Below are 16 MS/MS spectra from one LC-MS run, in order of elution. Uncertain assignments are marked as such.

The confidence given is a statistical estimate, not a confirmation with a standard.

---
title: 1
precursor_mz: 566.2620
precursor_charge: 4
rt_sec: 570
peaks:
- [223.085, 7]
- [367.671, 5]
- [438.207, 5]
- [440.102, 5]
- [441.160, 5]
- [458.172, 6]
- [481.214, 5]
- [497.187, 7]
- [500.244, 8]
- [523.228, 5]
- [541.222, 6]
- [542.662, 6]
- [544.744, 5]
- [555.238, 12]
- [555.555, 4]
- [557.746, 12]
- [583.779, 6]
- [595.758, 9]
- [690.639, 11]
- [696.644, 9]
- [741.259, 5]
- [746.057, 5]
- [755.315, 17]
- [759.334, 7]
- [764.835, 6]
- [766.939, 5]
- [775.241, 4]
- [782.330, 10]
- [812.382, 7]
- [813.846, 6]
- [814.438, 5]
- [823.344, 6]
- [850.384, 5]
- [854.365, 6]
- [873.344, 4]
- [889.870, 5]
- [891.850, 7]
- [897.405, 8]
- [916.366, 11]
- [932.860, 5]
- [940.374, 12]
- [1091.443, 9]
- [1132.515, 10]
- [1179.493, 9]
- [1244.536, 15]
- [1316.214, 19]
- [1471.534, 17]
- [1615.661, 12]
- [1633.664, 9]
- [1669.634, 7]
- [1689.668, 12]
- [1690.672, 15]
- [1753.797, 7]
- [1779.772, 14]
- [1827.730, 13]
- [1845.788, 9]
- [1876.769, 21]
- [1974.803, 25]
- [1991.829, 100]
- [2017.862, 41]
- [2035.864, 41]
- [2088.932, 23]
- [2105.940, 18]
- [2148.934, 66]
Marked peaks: none
Peptide matches: unknown

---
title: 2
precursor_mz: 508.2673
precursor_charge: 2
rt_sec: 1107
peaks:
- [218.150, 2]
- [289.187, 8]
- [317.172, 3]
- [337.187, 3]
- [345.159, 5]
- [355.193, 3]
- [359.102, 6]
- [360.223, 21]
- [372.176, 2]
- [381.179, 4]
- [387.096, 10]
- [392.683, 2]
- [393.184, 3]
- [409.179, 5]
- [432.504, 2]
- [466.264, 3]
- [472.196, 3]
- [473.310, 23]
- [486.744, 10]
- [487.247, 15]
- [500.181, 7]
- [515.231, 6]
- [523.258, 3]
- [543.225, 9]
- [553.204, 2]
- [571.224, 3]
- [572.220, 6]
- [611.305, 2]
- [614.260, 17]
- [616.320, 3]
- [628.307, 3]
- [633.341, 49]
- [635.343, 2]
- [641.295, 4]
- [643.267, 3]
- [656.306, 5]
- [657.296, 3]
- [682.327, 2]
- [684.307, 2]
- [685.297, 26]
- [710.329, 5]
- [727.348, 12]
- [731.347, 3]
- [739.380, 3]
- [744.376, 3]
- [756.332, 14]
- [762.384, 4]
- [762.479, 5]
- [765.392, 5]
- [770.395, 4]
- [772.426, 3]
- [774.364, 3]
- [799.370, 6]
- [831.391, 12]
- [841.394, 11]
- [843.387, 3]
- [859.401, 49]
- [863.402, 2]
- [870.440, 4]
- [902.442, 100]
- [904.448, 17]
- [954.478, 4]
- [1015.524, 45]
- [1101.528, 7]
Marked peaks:
y(2)	218.150
y(3)	289.187
y(6) 2+	317.172
C[+57.0215]LA internal	345.159
S[-18.0106]EC[+57.0215] internal	359.102
y(4)	360.223
y(5)	473.310
a(5)	515.231
b(5)	543.225
y(6)-NH3	616.320
y(6)	633.341
b(6)	656.306
b(7)	727.348
y(7)-H2O	744.376
y(7)	762.384
y(8)	831.391
y(9)	902.442
parent	1015.524
Peptide matches:
1. LAS[-18.0106]EC[+57.0215]LAAAK - 90%
Order not fixed by the main ion series: A9-K10

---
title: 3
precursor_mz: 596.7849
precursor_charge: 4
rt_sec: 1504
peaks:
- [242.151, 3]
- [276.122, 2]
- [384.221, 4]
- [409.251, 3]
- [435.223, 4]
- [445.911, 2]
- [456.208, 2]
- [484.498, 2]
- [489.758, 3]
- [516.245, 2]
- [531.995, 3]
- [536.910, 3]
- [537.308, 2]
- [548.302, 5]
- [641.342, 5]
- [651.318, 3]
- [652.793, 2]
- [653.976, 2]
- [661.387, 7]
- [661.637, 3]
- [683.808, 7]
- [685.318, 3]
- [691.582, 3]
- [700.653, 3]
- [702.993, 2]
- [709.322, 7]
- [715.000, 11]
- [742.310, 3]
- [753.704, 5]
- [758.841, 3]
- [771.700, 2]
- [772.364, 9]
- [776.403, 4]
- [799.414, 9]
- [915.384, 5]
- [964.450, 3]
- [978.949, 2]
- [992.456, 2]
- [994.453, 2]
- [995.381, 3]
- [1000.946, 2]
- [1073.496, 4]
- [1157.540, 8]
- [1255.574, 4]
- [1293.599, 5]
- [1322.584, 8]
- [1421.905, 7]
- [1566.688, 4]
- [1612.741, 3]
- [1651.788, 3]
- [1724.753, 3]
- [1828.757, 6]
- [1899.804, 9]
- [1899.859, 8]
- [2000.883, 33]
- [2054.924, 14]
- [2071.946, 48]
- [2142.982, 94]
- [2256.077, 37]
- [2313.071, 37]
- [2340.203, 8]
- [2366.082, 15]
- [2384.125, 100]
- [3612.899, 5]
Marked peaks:
b(3)	242.151
b(5)	384.221
y(4)	435.223
b(13) 3+	456.208
b(15) 3+	536.910
y(5)	548.302
y(6)	661.387
b(13) 2+	683.808
y(19) 3+	715.000
y(21) 3+	771.700
y(7)	776.403
y(17)-NH3 2+	992.456
y(17) 2+	1000.946
y(16)	1899.859
y(17)	2000.883
y(18)-NH3	2054.924
y(18)	2071.946
y(19)	2142.982
y(20)	2256.077
y(21)	2313.071
parent	2384.125
Peptide matches:
1. AGLAATAESYKQHNQDLINSSK and a calcium ion in place of two protons (+37.947 Da), position not fixed by the fragments - 90%

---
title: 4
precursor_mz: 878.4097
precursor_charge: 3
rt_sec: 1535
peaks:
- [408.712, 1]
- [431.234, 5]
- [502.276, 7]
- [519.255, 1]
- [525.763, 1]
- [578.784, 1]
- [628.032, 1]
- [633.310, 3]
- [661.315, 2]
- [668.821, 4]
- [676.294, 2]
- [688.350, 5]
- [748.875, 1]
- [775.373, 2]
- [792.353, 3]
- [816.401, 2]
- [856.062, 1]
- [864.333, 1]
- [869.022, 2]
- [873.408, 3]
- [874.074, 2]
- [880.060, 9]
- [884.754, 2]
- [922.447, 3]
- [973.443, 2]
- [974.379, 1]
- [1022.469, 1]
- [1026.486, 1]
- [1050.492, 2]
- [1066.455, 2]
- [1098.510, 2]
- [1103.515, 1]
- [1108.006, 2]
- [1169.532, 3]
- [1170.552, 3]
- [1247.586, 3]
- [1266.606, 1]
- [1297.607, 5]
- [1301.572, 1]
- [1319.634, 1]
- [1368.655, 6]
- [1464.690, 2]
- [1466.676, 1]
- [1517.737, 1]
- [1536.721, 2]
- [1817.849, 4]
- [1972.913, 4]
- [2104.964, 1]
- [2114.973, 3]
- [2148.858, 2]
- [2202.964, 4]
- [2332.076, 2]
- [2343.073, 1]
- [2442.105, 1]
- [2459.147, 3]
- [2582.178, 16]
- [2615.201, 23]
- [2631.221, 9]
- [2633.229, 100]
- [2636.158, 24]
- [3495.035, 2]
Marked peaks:
y(6) 2+	408.712
y(3)	431.234
y(4)	502.276
b(4)	519.255
b(9) 2+	525.763
b(11) 2+	633.310
b(12) 2+	668.821
y(5)	688.350
b(7)	775.373
y(6)	816.401
b(8)	922.447
b(18) 2+	973.443
y(18) 2+	1022.469
b(9)	1050.492
y(9)	1098.510
y(10)	1169.532
y(21)-H2O 2+	1170.552
b(11)-H2O	1247.586
y(11)	1297.607
y(12)	1368.655
b(13)	1464.690
b(14)-H2O	1517.737
b(17)	1817.849
y(17)	1972.913
y(19)	2114.973
b(20)	2202.964
b(22)-NH3	2442.105
b(22)	2459.147
parent	2633.229
Peptide matches:
1. FKQDAANFQSQAQAN[-17.0265]GQQWAQQR - 50%
2. FKQDAANFQSQAQANGQ[-17.0265]QWAQQR - 25%
The fragments leave the site open.

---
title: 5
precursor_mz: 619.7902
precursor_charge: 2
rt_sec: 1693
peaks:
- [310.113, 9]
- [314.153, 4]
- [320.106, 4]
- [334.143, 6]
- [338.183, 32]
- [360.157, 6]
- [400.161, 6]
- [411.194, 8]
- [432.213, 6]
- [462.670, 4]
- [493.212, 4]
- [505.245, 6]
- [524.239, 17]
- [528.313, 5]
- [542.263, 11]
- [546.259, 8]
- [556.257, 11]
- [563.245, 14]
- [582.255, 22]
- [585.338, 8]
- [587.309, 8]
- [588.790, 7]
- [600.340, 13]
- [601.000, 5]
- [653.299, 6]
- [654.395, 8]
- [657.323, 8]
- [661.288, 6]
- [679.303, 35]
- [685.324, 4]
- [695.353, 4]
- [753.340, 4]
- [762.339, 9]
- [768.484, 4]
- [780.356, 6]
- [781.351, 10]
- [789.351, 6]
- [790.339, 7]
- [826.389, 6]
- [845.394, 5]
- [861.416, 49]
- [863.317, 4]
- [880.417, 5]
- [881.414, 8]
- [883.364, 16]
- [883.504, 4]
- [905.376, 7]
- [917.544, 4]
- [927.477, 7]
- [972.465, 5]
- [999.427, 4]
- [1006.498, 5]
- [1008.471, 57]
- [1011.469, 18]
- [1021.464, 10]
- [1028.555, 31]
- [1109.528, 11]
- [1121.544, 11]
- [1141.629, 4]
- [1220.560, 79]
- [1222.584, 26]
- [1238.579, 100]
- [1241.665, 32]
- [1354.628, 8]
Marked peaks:
y(2)	338.183
b(3)-H2O	360.157
b(5)-H2O	542.263
y(9)-H2O 2+	546.259
y(4)	582.255
b(6)	657.323
y(5)-H2O	661.288
y(5)	679.303
y(6)	762.339
y(7)	861.416
y(8)	1008.471
y(9)	1109.528
Peptide matches:
1. ETFVT[-18.0106]PEDYR - 80%

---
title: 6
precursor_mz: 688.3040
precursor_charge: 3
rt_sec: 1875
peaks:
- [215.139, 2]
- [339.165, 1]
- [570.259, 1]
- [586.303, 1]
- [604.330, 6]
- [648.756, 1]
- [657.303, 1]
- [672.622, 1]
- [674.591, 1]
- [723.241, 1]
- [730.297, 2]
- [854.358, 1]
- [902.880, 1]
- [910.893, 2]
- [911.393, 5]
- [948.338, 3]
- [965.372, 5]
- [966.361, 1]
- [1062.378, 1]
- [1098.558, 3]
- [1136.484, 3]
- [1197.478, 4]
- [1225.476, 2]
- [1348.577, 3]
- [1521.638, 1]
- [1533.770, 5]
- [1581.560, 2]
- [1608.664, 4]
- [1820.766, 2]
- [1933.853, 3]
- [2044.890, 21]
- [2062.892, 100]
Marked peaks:
a(2)	215.139
b(3)-H2O	339.165
y(6)	604.330
y(17) 2+	910.893
b(9)-NH3	948.338
b(9)	965.372
y(10)	1098.558
a(11)	1197.478
b(11)	1225.476
y(12)	1348.577
y(17)	1820.766
y(18)	1933.853
parent	2062.892
Peptide matches:
1. EINVSGDPDPYAYPASTTK plus a potassium ion in place of a proton (+37.956 Da), site not determined - 40%

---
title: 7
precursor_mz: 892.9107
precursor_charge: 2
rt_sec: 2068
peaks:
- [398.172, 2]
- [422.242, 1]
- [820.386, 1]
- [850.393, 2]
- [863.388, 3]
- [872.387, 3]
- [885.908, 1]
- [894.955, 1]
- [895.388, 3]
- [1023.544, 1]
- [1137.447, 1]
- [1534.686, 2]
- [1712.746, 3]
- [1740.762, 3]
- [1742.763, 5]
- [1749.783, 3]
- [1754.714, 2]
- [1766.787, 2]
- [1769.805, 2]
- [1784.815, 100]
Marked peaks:
b(3)	398.172
y(3)	422.242
y(14)	1534.686
parent	1784.815
Peptide matches:
1. SYFIADESTAAGQQFK with a sodium ion in place of a proton (+21.982 Da); the site is not settled - 40%

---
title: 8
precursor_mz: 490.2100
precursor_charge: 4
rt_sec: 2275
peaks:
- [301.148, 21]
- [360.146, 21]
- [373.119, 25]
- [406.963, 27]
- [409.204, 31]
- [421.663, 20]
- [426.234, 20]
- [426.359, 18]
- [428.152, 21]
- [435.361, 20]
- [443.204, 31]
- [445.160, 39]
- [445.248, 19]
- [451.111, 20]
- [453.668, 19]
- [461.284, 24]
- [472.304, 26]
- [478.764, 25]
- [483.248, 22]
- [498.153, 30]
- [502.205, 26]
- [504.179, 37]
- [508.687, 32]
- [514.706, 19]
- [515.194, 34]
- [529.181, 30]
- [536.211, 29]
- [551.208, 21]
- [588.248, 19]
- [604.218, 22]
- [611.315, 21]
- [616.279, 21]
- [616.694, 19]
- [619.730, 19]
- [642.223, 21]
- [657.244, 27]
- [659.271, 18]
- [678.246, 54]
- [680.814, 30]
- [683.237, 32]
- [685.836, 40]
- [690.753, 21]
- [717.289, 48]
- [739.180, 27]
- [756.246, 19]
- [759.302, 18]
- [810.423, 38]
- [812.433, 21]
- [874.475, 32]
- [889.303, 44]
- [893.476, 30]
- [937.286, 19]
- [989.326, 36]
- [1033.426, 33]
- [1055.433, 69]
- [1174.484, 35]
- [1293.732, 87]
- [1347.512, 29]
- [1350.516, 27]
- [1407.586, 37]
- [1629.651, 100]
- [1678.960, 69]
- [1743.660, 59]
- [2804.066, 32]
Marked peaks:
y(7)	810.423
b(7)	889.303
Peptide matches:
1. YDPFNNNQMYSVNSIK and an aluminium ion in place of three protons (+23.958 Da), position not fixed by the fragments - 35%

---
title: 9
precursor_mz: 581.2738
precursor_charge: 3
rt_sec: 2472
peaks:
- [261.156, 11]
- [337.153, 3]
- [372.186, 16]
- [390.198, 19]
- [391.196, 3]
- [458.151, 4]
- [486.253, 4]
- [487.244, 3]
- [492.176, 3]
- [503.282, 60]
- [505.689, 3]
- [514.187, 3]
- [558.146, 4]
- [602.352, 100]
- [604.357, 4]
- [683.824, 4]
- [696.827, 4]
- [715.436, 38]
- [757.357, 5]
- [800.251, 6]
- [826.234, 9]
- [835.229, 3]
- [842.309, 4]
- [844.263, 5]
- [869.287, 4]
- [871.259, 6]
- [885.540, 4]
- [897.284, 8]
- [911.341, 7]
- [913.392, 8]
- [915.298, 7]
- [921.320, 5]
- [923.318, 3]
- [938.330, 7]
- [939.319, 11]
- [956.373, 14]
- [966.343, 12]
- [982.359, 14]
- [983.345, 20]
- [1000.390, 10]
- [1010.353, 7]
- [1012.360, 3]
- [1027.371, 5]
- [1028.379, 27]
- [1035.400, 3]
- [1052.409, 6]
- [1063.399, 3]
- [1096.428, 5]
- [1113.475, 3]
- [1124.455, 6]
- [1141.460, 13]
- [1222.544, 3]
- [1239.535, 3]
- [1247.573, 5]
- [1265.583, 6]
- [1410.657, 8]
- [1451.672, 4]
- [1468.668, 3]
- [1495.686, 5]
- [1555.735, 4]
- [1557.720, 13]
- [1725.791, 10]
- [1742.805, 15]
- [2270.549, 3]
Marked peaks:
y(2)	261.156
y(3)-H2O	372.186
y(3)	390.198
y(4)-NH3	486.253
y(4)	503.282
y(5)	602.352
y(6)	715.436
y(8)	885.540
b(10)-NH3	1010.353
b(10)	1027.371
Peptide matches:
1. ANFTGTPDGLIVIENK with an iron(III) ion in place of three protons (+52.911 Da) (unlocalised) - 40%

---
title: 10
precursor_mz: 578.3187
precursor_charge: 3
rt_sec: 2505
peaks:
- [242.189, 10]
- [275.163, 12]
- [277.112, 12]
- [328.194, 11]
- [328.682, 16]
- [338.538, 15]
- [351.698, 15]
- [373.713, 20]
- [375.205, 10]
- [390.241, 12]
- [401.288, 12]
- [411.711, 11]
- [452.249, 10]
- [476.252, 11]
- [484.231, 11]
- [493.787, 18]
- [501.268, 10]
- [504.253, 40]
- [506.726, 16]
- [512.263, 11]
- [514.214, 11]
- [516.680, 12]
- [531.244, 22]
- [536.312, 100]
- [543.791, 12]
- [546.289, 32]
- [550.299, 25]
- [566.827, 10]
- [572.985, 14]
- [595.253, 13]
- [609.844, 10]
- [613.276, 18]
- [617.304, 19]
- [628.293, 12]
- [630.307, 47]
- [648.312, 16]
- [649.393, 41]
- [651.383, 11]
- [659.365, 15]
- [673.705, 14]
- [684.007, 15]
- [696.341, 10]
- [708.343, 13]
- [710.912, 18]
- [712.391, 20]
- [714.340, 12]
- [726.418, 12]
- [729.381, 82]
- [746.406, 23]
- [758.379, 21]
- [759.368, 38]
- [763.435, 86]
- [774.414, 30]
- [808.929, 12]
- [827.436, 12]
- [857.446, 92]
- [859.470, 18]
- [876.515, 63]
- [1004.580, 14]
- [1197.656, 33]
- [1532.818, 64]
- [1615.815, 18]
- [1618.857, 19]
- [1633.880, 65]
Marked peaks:
y(2)-H2O	242.189
y(6)-NH3 2+	373.713
NIF internal	375.205
b(4)-NH3	484.231
y(8)-H2O 2+	493.787
b(4)	501.268
TDK[+57.0215]E internal	531.244
y(4)	536.312
b(5)-NH3	613.276
b(5)	630.307
y(5)	649.393
b(6)	729.381
y(6)-NH3	746.406
y(6)	763.435
y(13)-NH3 2+	808.929
b(7)	857.446
y(7)	876.515
y(8)	1004.580
b(10)	1197.656
y(12)	1532.818
y(13)	1633.880
Peptide matches:
1. VTDK[+57.0215]EVQINIFEIK - 55%
2. [+57.0215]-VTDKEVQINIFEIK - 15%
The fragments leave the site open.

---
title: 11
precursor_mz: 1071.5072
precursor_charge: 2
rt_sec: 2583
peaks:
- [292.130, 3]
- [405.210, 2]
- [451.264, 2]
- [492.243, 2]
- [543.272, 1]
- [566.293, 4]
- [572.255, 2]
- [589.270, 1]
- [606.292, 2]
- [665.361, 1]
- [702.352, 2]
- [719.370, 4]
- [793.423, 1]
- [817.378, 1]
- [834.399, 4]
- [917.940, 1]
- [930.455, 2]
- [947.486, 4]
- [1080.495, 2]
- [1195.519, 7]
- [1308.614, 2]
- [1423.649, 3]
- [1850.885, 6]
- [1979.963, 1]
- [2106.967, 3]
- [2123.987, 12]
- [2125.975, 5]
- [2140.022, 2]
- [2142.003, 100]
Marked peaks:
b(2)	292.130
b(3)	405.210
y(3)	451.264
b(4)	492.243
y(4)	566.293
b(5)-NH3	589.270
b(5)	606.292
y(5)	665.361
b(6)-NH3	702.352
b(6)	719.370
y(6)	793.423
b(7)-NH3	817.378
b(7)	834.399
b(8)-NH3	930.455
b(8)	947.486
y(9)	1080.495
y(10)	1195.519
y(11)	1308.614
y(12)	1423.649
y(16)	1850.885
parent	2142.003
Peptide matches:
1. YQISNLDLN[+0.9840]GDDQVDYLR - 99%
Order not fixed by the main ion series: Y1-Q2, G10-D12, Y16-R18

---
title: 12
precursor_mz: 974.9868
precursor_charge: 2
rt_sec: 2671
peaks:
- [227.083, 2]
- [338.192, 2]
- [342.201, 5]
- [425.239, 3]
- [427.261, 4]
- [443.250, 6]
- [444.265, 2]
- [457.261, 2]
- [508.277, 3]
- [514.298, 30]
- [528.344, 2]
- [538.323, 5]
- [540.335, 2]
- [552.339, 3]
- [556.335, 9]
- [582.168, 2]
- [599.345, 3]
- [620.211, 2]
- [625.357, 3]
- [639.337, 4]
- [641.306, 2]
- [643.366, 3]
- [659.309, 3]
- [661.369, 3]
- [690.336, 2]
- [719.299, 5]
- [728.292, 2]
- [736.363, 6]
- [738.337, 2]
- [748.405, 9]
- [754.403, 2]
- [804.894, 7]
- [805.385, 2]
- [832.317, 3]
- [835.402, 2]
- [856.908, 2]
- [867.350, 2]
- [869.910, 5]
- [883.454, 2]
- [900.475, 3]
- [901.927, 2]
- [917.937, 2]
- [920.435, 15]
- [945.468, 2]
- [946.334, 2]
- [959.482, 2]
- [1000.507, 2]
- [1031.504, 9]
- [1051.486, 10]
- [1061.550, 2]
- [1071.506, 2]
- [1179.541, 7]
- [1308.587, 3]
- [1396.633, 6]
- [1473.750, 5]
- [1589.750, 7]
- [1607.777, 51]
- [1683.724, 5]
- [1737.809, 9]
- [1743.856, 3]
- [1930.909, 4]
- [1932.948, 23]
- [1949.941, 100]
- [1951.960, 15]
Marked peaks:
b(3)	342.201
y(4)	508.277
b(5)	552.339
y(6)	736.363
b(9)	1000.507
y(14)-H2O	1589.750
y(14)	1607.777
Peptide matches:
1. VLQ[+0.9840]PLSMTENVNNFDVK - 50%

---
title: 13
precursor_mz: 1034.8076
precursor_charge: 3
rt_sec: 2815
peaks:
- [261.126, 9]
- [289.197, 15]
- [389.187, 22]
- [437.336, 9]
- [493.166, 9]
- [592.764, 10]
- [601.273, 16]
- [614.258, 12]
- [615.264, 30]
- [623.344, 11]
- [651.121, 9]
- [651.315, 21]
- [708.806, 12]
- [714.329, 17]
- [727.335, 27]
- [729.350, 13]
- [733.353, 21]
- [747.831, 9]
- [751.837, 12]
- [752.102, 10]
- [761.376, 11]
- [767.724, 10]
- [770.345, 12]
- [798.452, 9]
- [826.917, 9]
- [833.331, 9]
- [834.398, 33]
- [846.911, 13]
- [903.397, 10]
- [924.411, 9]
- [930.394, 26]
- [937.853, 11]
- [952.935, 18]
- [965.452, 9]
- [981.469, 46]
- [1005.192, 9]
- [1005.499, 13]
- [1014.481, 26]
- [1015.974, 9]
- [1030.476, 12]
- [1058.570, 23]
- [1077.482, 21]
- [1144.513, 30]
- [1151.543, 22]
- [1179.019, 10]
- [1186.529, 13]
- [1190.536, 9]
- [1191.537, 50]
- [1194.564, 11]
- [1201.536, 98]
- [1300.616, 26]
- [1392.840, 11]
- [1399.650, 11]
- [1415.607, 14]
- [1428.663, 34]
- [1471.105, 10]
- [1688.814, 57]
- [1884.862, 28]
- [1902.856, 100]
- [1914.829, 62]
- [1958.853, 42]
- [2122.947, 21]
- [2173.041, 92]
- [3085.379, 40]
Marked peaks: none
Peptide matches: not identified

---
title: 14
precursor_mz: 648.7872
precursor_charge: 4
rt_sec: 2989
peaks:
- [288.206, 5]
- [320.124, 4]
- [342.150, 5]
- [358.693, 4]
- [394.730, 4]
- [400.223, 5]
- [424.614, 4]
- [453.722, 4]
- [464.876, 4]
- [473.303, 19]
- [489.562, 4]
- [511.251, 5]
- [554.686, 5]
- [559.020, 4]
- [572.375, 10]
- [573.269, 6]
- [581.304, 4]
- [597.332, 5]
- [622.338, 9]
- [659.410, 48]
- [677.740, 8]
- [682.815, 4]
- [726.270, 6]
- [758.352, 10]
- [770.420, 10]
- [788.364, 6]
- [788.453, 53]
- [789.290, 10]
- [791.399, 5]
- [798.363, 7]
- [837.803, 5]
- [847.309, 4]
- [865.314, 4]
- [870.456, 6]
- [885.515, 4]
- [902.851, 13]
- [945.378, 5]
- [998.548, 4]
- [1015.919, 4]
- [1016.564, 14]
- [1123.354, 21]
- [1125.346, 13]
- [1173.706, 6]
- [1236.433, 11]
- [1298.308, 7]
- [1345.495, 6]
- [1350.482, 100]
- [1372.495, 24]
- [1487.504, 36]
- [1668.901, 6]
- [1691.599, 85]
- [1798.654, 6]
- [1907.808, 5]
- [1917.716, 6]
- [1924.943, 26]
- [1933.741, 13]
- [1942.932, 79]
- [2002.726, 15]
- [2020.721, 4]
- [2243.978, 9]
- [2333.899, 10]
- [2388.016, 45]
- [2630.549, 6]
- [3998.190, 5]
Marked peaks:
b(3)	320.124
y(7) 2+	394.730
SVNV internal	400.223
y(4)	473.303
y(5)	572.375
y(6)	659.410
y(7)	788.453
y(9)-H2O	998.548
y(9)	1016.564
b(10)	1123.354
b(11)	1236.433
b(12)	1350.482
b(15)	1691.599
b(17)	1933.741
b(18)-H2O	2002.726
b(18)	2020.721
y(21)	2388.016
Peptide matches:
1. GFDYGNNAMDINPEDIESVNVLK with a calcium ion in place of two protons (+37.947 Da) (unlocalised) - 90%

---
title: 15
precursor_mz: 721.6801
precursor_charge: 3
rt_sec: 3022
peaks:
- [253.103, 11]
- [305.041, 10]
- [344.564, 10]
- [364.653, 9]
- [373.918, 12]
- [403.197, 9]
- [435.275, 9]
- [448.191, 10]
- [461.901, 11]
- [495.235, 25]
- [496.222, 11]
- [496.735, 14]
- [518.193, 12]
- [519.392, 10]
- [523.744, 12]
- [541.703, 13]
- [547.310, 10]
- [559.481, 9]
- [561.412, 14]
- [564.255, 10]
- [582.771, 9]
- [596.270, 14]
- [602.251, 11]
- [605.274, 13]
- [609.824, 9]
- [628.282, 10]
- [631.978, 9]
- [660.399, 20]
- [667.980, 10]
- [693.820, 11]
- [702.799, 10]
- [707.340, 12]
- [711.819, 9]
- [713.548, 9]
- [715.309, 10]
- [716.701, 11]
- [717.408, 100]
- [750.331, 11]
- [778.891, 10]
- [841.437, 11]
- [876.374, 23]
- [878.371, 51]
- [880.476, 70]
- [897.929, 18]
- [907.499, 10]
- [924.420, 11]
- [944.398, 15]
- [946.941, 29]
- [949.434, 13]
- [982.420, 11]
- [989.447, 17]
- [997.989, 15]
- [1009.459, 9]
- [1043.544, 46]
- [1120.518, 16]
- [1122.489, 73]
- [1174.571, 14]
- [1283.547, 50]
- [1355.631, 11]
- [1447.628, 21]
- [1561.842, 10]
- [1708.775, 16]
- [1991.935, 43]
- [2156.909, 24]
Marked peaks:
y(5)	547.310
y(6)	660.399
y(7)	717.408
b(9)	876.374
y(8)	880.476
y(17) 2+	946.941
b(10)	989.447
y(9)	1043.544
b(11)	1120.518
y(10)	1174.571
b(12)	1283.547
y(18)	1991.935
Peptide matches:
1. GNVVTNPGDLMYYGIDATIK, carrying a sodium ion in place of a proton (+21.982 Da) at an undetermined site - 40%

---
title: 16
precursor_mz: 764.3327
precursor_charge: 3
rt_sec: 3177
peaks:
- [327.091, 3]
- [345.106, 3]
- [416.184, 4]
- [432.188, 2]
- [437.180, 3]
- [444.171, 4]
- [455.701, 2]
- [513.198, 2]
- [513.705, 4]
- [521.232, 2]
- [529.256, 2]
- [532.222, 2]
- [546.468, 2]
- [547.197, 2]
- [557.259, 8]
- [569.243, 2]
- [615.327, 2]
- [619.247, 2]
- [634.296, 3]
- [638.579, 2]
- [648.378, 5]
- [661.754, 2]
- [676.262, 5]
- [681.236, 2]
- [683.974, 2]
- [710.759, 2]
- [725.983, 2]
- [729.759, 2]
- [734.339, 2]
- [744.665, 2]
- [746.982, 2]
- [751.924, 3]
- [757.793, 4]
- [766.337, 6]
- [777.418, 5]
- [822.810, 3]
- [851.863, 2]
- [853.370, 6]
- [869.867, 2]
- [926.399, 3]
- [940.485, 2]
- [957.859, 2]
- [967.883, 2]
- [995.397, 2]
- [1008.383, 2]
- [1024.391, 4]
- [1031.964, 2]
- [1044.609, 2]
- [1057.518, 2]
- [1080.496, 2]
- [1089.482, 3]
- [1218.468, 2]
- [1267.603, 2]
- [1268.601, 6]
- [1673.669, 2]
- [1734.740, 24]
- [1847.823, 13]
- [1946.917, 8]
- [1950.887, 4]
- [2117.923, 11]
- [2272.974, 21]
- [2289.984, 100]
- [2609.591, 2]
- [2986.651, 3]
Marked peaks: none
Peptide matches: no peptide assigned

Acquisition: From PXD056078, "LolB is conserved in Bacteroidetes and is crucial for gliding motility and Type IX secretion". The sample was prepared from Flavobacterium johnsoniae. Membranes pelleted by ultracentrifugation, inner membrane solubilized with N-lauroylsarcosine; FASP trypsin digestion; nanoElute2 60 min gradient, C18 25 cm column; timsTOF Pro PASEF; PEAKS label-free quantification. Proteolysis: trypsin. Measurements were performed with timsTOF Pro as the instrument.